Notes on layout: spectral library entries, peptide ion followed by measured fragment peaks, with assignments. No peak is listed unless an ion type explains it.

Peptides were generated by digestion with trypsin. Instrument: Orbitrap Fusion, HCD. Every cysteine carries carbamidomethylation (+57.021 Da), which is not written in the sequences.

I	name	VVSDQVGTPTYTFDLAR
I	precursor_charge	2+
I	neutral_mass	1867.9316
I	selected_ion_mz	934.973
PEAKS
mass 171.1486 height 25 id a2, mass 175.1182 height 20 id y1, mass 199.1435 height 21 id b2, mass 200.1390 height 11 id int. QV-CO, mass 228.1334 height 12 id int. QV, mass 244.0922 height 11 id int. DQ, mass 246.1554 height 10 id y2, mass 331.1240 height 21 id int. SDQ, mass 359.2391 height 23 id y3, mass 430.1922 height 31 id int. VSDQ,
mass 529.2609 height 24 id b5, mass 722.3820 height 11 id y6, mass 885.4484 height 11 id y7, mass 1083.5438 height 100 id y9, mass 1184.5951 height 14 id y10, mass 1223.6016 height 19 id y11-H2O, mass 1241.6127 height 97 id y11, mass 1340.6788 height 31 id y12
//
Confidence in the match: 99%

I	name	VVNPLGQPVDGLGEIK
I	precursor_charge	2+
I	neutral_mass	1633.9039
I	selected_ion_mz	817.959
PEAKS
mass 147.1126 height 10 id y1, mass 171.1490 height 31 id a2, mass 183.1489 height 20 id int. PL-CO, mass 199.1439 height 26 id b2, mass 211.1439 height 11 id int. PL, mass 212.1028 height 16 id int. NP, mass 260.1968 height 11 id y2, mass 268.1656 height 10 id int. PLG, mass 285.1921 height 8 id a3, mass 313.1869 height 22 id b3,
mass 325.1868 height 16 id int. NPL, mass 382.2086 height 7 id int. NPLG, mass 396.2241 height 26 id int. PLGQ, mass 410.2397 height 8 id b4, mass 446.2610 height 11 id y4, mass 616.3664 height 27 id y6, mass 661.8693 height 17 id y13 2+, mass 731.3928 height 10 id y7, mass 927.5134 height 100 id y9, mass 1038.5480 height 11 id y10-NH3,
mass 1112.5929 height 56 id y11, mass 1225.6764 height 9 id y12, mass 1322.7291 height 36 id y13
//
Confidence in the match: 99%

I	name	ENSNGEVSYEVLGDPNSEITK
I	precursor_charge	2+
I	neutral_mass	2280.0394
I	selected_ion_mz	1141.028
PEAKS
mass 202.0815 height 9 id int. NS, mass 226.0813 height 9 id b2-H2O, mass 244.0922 height 6 id b2, mass 248.1598 height 10 id y2, mass 361.2440 height 7 id y3, mass 428.1767 height 9 id int. PNSE, mass 484.1781 height 13 id b5-H2O, mass 541.2608 height 7 id int. PNSEI, mass 577.3192 height 7 id y5, mass 613.2195 height 13 id b6-H2O,
mass 614.2090 height 10 id b6-NH3, mass 631.2272 height 7 id b6, mass 788.4121 height 100 id y7, mass 903.4367 height 9 id y8, mass 960.4600 height 49 id y9, mass 1073.5416 height 34 id y10, mass 1172.6133 height 14 id y11, mass 1173.6151 height 17 id y11 isotope, mass 1301.6469 height 15 id y12, mass 1464.7169 height 12 id y13,
mass 1465.7317 height 13 id y13 isotope, mass 1551.7483 height 27 id y14, mass 1650.8187 height 11 id y15
//
Confidence in the match: 99%